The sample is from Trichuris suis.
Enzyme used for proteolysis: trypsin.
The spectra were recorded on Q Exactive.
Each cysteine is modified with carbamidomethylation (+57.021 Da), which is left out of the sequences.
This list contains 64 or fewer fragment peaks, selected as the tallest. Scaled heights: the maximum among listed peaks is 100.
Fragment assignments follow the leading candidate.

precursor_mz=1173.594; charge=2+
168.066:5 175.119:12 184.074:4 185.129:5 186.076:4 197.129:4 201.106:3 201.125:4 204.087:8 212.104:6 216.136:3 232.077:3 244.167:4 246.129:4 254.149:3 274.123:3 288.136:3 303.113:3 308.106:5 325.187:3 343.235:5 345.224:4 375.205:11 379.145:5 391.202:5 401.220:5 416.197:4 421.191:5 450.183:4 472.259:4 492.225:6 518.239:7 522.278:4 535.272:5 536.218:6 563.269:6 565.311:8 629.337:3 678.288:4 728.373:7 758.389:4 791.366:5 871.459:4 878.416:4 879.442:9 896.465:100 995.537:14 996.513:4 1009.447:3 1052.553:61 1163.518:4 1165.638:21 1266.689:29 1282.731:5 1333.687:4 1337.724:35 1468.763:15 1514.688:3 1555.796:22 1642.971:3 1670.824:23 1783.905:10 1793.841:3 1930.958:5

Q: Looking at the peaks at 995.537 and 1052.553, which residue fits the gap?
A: The gap amounts to 57.016; the matching residue is glycine (G) at residue mass 57.021.

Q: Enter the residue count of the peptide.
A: 22 residues long.

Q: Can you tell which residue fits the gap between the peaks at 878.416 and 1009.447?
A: Gap: 131.031 | Match: methionine (M) | Residue mass: 131.040

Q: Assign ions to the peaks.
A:
| m/z | ion |
|---|---|
| 175.119 | y_1 +R |
| 345.224 | y_3 +GL |
| 565.311 | y_5 +GY |
| 728.373 | y_6 +Y |
| 896.465 | y_8 +PA |
| 995.537 | y_9 +V |
| 1052.553 | y_10 +G |
| 1165.638 | y_11 +L |
| 1266.689 | y_12 +T |
| 1337.724 | y_13 +A |
| 1468.763 | y_14 +M |
| 1555.796 | y_15 +S |
| 1670.824 | y_16 +D |
| 1783.905 | y_17 +L |
| 185.129 | b_2 +LA |
| 416.197 | b_4 +AC |
| 563.269 | b_5 +F |
| 878.416 | b_8 +LDS |
| 1009.447 | b_9 +M |
| 879.442 | y_8-NH3 |
| 1163.518 | b_11-H2O |
| 535.272 | a_5 |
| 197.129 | internal-VP |
| 232.077 | internal-AC |
| 254.149 | internal-GVP |
| 303.113 | internal-AAC |
| 308.106 | internal-CF |
| 325.187 | internal-GVPA |
| 379.145 | internal-ACF |
| 421.191 | internal-CFL |
| 450.183 | internal-AACF |
| 492.225 | internal-ACFL |
| 536.218 | internal-CFLD |

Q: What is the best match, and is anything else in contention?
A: LAACFLDSMATLGVPAYGYGLR
Confidence in the match: 90%
Also possible: -

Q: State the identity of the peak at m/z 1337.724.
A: Identity of m/z 1337.724: y_13 - the last 13 residues (ATLGVPAYGYGLR), charge 1+.

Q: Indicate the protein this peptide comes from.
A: Alpha-1,4 glucan phosphorylase (M514_10296, A0A085NIT5), residues 506 to 527 (shared; other genes: 1).

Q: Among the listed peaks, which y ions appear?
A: y1, y3, y5, y6, y8, y9, y10, y11, y12, y13, y14, y15, y16 and y17.

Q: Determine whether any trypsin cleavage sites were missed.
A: Missed cleavages: none.